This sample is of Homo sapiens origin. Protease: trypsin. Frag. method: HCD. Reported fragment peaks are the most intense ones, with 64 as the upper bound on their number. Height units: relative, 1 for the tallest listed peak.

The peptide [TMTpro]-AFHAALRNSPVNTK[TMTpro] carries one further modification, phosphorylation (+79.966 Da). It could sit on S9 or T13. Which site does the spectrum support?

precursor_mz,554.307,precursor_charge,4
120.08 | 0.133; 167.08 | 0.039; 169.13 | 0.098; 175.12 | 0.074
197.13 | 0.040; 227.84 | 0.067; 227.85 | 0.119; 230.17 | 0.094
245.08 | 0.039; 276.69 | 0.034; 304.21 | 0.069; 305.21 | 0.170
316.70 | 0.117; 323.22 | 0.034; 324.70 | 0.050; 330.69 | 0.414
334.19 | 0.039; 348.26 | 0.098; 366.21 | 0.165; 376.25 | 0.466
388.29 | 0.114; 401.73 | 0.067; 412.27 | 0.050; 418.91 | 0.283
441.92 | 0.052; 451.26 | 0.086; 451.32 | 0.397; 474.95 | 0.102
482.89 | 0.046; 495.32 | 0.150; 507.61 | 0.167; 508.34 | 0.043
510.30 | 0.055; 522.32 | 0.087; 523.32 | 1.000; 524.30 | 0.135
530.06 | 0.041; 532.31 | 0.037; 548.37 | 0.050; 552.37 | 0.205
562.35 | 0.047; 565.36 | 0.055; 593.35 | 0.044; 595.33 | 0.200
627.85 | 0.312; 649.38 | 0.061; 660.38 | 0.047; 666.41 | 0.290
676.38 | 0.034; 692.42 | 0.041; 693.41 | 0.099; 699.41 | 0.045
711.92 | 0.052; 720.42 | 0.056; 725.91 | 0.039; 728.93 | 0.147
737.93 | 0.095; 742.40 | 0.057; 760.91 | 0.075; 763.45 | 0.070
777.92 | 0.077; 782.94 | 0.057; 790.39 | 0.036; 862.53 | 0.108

Assigned site S9: [TMTpro]-AFHAALRNS[Phospho]PVNTK[TMTpro]. S9 fits y2 at 552.37, y3 at 666.41 and y5 at 862.53; the alternative, T13, fails to.

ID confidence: confident
Annotated peaks: y1 +K[TMTpro] (451.32), y2 +T (552.37), y2++ (276.69), y3 +N (666.41), y5 +PV (862.53), y10++ (742.40), y11++ +A (777.92), b1 +[TMTpro]-A (376.25), b2 +F (523.32), b3 +H (660.38), b3++ (330.69), b4++ +A (366.21), b5++ +A (401.73), b8++ +LRN (593.35), y3-NH3 (649.38), y3-H2O++ (324.70), y10-H3PO4++ (693.41), y11-H3PO4++ (728.93), b9-H3PO4++ (627.85), b10-H3PO4++ (676.38), b11-H3PO4++ (725.91), b12-H3PO4++ (782.94), a1 (348.26), a2 (495.32), int PV-CO (169.13), int PV (197.13), int AALR (412.27), imm F (120.08), tag ion (305.21)